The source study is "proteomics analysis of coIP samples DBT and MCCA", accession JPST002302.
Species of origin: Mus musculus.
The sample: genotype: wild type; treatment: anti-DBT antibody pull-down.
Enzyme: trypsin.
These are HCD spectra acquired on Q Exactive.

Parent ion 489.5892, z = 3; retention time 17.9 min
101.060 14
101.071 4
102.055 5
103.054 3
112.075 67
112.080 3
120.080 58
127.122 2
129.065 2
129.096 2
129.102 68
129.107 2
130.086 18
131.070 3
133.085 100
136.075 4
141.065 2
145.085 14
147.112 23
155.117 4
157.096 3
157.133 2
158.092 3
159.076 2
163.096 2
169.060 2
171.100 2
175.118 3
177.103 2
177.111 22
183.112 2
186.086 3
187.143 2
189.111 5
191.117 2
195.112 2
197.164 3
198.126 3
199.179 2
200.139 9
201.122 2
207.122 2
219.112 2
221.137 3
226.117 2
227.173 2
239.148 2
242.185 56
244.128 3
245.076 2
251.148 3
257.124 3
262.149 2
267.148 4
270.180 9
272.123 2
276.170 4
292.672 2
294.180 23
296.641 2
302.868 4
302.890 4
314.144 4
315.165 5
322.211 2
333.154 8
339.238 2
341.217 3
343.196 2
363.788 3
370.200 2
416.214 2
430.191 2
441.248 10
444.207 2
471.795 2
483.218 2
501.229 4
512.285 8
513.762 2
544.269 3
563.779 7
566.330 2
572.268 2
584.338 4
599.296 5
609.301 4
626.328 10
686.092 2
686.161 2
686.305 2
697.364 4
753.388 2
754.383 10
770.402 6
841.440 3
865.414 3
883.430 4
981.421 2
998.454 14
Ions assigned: 129.102 is a1 | 120.080 is F immonium | 242.185 is a2 | 147.112 is y1 | 294.180 is y2 | 130.086 is y1-17 | 998.454 is y9 | 441.248 is y3 | 754.383 is y7 | 626.328 is y5 | 200.139 is AK internal | 270.180 is b2 | 512.285 is y4 | 333.154 is NAF internal | 563.779 is y10^2 | 770.402 is b7 | 102.055 is E immonium | 315.165 is AKD internal | 599.296 is y11^2 | 101.071 is GA-28 internal | 697.364 is y6 | 314.144 is GANA internal | 276.170 is y2-18 | 584.338 is b5 | 609.301 is y5-17 | 883.430 is y8 | 186.086 is AN internal | 341.217 is b3 | 244.128 is KD internal | 841.440 is b8 | 158.092 is AN-28 internal | 865.414 is y8-18 | 257.124 is ANA internal | 157.096 is b1 | 129.065 is GA internal | 981.421 is y9-17 | 219.112 is AF internal | 245.076 is DE internal | 292.672 is b5^2 | 513.762 is b10^2 | 430.191 is KDEG internal | 566.330 is b5-18 | 191.117 is AF-28 internal | 444.207 is AKDE internal
Rank 1: (+27.99)-KIAKDEGANAFFK (0.75); alternatively K(+27.99)IAKDEGANAFFK (0.15)
Species: Mus musculus